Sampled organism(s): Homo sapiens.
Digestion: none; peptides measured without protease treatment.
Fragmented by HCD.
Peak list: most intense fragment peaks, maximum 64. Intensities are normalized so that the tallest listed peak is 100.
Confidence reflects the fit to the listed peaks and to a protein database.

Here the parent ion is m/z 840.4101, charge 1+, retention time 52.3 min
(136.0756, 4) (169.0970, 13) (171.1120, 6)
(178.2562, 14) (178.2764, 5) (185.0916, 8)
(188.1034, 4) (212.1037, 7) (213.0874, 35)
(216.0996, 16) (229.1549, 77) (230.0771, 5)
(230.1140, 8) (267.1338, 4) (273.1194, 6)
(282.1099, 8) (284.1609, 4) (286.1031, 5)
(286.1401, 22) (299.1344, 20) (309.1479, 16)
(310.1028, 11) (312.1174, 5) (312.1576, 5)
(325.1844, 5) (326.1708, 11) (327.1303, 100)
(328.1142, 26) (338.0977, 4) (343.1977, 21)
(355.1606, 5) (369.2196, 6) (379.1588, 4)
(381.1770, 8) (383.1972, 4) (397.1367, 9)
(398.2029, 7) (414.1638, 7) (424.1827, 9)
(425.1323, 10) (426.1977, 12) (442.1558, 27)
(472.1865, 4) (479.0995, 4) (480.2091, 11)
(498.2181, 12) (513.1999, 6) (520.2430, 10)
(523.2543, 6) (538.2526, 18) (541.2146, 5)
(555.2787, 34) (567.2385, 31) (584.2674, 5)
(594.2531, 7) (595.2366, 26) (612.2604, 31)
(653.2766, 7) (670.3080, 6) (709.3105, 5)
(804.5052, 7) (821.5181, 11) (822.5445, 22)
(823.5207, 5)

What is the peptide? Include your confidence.
VADPDNPL, high

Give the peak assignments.
y(2)+ = 229.1549, y(3)+ = 343.1977, y(5)+ = 555.2787, y(6)+ = 670.3080, b(2)+ = 171.1120, b(3)+ = 286.1401, b(4)+ = 383.1972, b(5)+ = 498.2181, b(6)+ = 612.2604, b(7)+ = 709.3105, y(3)-H2O+ = 325.1844, y(5)-NH3+ = 538.2526, y(6)-NH3+ = 653.2766, b(5)-H2O+ = 480.2091, b(6)-H2O+ = 594.2531, b(6)-NH3+ = 595.2366, a(6)+ = 584.2674, internal PDN = 327.1303, internal DPD = 328.1142, internal PDNP = 424.1827, internal DPDN = 442.1558

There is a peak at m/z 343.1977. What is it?
The peak at m/z 343.1977 comes from y(3)+, that is, the last 3 residues (NPL), charge 1+.

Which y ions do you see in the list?
y2, y3, y5 and y6.

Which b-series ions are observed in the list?
b2, b3, b4, b5, b6 and b7.